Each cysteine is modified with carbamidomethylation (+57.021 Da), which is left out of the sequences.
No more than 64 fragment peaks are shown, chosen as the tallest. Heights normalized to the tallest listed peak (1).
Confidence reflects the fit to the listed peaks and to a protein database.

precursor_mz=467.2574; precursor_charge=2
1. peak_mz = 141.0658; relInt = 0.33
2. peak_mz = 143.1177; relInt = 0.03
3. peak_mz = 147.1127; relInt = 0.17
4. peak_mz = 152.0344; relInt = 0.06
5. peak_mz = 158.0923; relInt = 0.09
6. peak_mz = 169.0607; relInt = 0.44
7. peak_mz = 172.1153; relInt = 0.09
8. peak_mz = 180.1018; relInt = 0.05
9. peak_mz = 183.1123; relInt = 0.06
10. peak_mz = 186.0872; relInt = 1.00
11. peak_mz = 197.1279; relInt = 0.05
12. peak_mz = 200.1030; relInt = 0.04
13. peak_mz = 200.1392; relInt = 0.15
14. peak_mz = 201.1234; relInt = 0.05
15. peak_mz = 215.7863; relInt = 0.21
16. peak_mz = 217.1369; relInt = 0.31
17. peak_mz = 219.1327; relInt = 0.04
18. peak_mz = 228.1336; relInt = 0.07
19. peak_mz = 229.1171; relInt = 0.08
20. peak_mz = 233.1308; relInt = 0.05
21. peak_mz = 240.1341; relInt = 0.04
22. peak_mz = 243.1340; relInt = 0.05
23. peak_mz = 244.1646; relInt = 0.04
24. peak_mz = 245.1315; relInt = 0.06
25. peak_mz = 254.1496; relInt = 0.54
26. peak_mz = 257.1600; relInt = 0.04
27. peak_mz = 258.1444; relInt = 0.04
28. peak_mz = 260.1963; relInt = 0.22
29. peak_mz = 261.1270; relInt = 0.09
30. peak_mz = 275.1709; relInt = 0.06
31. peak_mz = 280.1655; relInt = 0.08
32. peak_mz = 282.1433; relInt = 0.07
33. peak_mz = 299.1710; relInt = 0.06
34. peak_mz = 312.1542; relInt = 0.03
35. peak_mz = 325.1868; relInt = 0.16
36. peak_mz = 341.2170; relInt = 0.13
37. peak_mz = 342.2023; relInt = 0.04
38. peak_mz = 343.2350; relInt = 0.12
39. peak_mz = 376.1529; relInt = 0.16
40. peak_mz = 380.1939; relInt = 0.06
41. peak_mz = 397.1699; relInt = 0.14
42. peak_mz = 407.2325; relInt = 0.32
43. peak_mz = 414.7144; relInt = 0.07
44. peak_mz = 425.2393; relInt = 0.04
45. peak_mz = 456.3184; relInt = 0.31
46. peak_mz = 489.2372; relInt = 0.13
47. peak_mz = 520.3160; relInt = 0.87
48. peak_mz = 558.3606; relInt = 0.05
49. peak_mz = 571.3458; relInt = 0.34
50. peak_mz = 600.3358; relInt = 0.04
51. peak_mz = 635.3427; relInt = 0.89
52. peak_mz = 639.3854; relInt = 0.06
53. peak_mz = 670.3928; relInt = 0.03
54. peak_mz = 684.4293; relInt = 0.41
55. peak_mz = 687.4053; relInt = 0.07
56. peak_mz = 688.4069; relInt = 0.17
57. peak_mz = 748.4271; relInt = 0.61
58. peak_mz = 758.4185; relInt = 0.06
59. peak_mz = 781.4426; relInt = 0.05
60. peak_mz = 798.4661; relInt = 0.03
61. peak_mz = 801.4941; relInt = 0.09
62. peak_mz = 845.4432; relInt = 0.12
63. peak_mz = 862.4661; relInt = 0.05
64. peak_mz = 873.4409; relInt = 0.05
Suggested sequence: ANLDIM(+15.99)IK
Estimated confidence: confident
Chemical formula: C40H72N10O13S
Intensity explained: 68%
Bond coverage: 7 of 7
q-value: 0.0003
Residues the ladder does not order: none
Peaks accounted for: 147.1127 -> y1, 158.0923 -> a2, 169.0607 -> b2-NH3, 186.0872 -> b2, 200.1392 -> internal NL-CO, 201.1234 -> internal LD-CO, 228.1336 -> internal NL, 229.1171 -> internal LD, 233.1308 -> internal IM(+15.99)-CO, 260.1963 -> y2, 261.1270 -> internal IM(+15.99), 282.1433 -> b3-NH3, 299.1710 -> b3, 342.2023 -> internal LDI, 343.2350 -> y3-CH4SO, 376.1529 -> internal DIM(+15.99), 397.1699 -> b4-NH3, 407.2325 -> y3, 456.3184 -> y4-CH4SO, 489.2372 -> internal LDIM(+15.99), 520.3160 -> y4, 571.3458 -> y5-CH4SO, 635.3427 -> y5, 684.4293 -> y6-CH4SO, 748.4271 -> y6, 798.4661 -> y7-CH4SO, 845.4432 -> y7-NH3, 862.4661 -> y7

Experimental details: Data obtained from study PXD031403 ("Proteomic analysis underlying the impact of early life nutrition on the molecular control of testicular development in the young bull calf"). Taxonomy: Bos taurus. Recorded for this sample: material: testes parenchyma. Digestion: trypsin. The peptide ions were fragmented by HCD; the mass spectrometer was Q Exactive.